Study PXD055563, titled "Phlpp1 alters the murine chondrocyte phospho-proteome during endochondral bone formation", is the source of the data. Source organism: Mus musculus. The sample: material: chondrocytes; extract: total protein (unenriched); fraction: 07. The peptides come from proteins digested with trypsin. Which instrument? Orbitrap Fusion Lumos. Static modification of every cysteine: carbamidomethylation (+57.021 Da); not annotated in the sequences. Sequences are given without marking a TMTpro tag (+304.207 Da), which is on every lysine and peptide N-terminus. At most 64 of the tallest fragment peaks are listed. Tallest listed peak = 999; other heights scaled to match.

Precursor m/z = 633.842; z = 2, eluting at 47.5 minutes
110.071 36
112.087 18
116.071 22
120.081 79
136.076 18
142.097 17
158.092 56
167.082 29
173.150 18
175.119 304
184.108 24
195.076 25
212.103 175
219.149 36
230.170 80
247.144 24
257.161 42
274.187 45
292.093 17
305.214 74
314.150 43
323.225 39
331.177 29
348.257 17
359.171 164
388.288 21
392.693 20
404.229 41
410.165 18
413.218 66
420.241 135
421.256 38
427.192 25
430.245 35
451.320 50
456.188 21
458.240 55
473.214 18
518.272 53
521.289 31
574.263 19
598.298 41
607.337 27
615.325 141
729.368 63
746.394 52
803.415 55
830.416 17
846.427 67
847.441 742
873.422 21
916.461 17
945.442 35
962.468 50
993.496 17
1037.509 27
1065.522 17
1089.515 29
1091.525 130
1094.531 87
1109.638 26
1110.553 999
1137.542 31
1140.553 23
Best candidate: N[Deamidated]TNPNFVR - confident, 99%
Modified residues: deamidation on N1; Formula: C49[13C]7H88N14[15N]2O17; Calculated monoisotopic mass: 1265.6689 Da; Explained intensity: 54%; Observed mass: 1265.669 Da
Fragment assignments: {"112.087": "immonium R-NH3", "120.081": "immonium F", "158.092": "y1-NH3+", "175.119": "y1+", "184.108": "int NP-CO", "212.103": "int NP", "219.149": "int FV-CO", "247.144": "int FV", "257.161": "y2-NH3+", "274.187": "y2+", "305.214": "tag ion", "359.171": "int PNF", "404.229": "y3-NH3+", "420.241": "b1+", "421.256": "y3+", "427.192": "int TNPN", "458.240": "int PNFV", "473.214": "int NPNF", "518.272": "y4-NH3+", "521.289": "b2+", "607.337": "a3+", "615.325": "y5-NH3+", "729.368": "y6-NH3+", "746.394": "y6+", "830.416": "y7-NH3+", "846.427": "b5+", "847.441": "y7+", "993.496": "b6+"}